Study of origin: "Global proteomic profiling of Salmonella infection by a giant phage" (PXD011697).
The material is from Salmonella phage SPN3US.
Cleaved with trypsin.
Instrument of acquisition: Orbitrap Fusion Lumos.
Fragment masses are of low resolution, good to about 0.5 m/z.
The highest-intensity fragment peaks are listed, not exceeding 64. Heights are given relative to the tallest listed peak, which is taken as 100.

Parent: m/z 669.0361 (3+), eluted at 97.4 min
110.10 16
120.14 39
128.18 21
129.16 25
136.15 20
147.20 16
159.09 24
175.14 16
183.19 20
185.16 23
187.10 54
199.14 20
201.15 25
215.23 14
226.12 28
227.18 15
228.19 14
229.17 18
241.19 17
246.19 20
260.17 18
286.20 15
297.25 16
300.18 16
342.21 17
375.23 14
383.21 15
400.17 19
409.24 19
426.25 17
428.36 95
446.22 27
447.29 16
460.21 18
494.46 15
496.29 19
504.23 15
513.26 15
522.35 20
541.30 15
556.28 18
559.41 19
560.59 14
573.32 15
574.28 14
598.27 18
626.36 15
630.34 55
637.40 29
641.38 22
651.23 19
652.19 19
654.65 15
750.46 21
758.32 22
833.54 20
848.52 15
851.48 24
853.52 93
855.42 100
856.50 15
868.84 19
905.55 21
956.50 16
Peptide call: DALPPLTLDLTPQALAEAR - very strong
PTMs: none | Molecular formula: C89H149N23O29 | Explained intensity: 40% | Bond coverage: 11 of 18 | Neutral mass: 2004.086 Da | Residues whose order the peaks leave open: D1-A2, P4-L10
Peak labels:
159.09,a2
175.14,y1
187.10,b2
246.19,y2
300.18,b3
375.23,y3
428.36,y8++
446.22,y4
541.30,y5-H2O
559.41,y5
630.34,y6
758.32,y7
853.52,y16++
855.42,y8
856.50,y8 iso1
956.50,y9